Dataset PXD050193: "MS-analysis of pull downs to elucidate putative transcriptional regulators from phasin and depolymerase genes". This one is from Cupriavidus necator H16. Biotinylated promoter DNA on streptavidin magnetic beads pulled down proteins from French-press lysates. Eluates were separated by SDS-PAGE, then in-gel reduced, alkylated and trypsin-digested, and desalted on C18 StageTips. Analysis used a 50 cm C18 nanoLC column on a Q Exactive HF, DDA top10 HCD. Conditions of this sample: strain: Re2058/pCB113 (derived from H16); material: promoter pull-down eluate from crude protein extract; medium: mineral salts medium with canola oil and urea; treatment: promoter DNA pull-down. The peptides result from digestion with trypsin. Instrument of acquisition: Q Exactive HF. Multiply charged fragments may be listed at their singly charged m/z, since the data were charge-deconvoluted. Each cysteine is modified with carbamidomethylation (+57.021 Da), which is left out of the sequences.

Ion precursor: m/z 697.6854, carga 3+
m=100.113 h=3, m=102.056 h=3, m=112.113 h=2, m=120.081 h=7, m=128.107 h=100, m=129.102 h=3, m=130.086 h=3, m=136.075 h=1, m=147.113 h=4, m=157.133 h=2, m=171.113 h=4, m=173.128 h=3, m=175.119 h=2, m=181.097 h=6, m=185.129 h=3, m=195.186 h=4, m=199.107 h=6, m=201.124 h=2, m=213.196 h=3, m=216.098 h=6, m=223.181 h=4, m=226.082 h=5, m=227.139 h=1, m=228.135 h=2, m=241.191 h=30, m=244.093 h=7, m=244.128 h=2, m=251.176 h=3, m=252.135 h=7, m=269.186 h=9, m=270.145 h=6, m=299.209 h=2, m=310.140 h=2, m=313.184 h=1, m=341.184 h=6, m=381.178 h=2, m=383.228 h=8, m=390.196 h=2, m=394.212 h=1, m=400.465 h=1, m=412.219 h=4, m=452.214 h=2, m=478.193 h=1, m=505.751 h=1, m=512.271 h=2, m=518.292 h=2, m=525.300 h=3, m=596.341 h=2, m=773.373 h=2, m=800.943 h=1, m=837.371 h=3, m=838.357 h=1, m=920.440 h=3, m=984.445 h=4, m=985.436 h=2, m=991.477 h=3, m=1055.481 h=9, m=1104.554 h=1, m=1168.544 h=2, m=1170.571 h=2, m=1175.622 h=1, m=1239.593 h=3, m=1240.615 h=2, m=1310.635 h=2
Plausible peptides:
1. (ac)-IINEPTAAALAFGM(ox)DKNEK (85%)
Mods: acetylation on the N-terminus and oxidation on M14; Theoretical neutral mass: 2090.0354 Da; Mass error: -0.5 ppm; Share of listed intensity explained: 84%; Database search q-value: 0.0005; Protein match: Chaperone protein DnaK (dnaK, Q0K757); Position in protein: 168-186; Species: Cupriavidus necator; Neutral mass: 2090.034 Da; Residues whose order the peaks leave open: I1-I2, P5-A7, A9-L10, G13-D15, N17-E18
Fragment annotation:
m=100.113 h=3 <unknown>, m=102.056 h=3 <imm E>, m=112.113 h=2 <unknown>, m=120.081 h=7 <imm F>, m=128.107 h=100 <a1+>, m=129.102 h=3 <y1-H2O+>, m=130.086 h=3 <y1-NH3+>, m=136.075 h=1 <unknown>, m=147.113 h=4 <y1+>, m=157.133 h=2 <internal AL-CO>, m=171.113 h=4 <internal PT-CO>, m=173.128 h=3 <unknown>, m=175.119 h=2 <unknown>, m=181.097 h=6 <internal PT-H2O>, m=185.129 h=3 <internal AL>, m=195.186 h=4 <unknown>, m=199.107 h=6 <internal PT>, m=201.124 h=2 <unknown>, m=213.196 h=3 <unknown>, m=216.098 h=6 <internal NE-CO>, m=223.181 h=4 <unknown>, m=226.082 h=5 <internal NE-H2O>, m=227.139 h=1 <unknown>, m=228.135 h=2 <internal IN>, m=241.191 h=30 <a2+>, m=244.093 h=7 <internal NE>, m=244.128 h=2 <internal DK>, m=251.176 h=3 <b2-H2O+>, m=252.135 h=7 <internal PTA-H2O>, m=269.186 h=9 <b2+>, m=270.145 h=6 <internal PTA>, m=299.209 h=2 <unknown>, m=310.140 h=2 <unknown>, m=313.184 h=1 <unknown>, m=341.184 h=6 <internal PTAA>, m=381.178 h=2 <unknown>, m=383.228 h=8 <b3+>, m=390.196 h=2 <y3+>, m=394.212 h=1 <unknown>, m=400.465 h=1 <unknown>, m=412.219 h=4 <internal PTAAA>, m=452.214 h=2 <unknown>, m=478.193 h=1 <unknown>, m=505.751 h=1 <unknown>, m=512.271 h=2 <b4+>, m=518.292 h=2 <y4+>, m=525.300 h=3 <internal PTAAAL>, m=596.341 h=2 <unknown>, m=773.373 h=2 <y7-CH4SO+>, m=800.943 h=1 <unknown>, m=837.371 h=3 <y7+>, m=838.357 h=1 <unknown>, m=920.440 h=3 <y8-CH4SO+>, m=984.445 h=4 <y8+>, m=985.436 h=2 <unknown>, m=991.477 h=3 <y9-CH4SO+>, m=1055.481 h=9 <y9+>, m=1104.554 h=1 <unknown>, m=1168.544 h=2 <unknown>, m=1170.571 h=2 <unknown>, m=1175.622 h=1 <unknown>, m=1239.593 h=3 <y11+>, m=1240.615 h=2 <unknown>, m=1310.635 h=2 <y12+>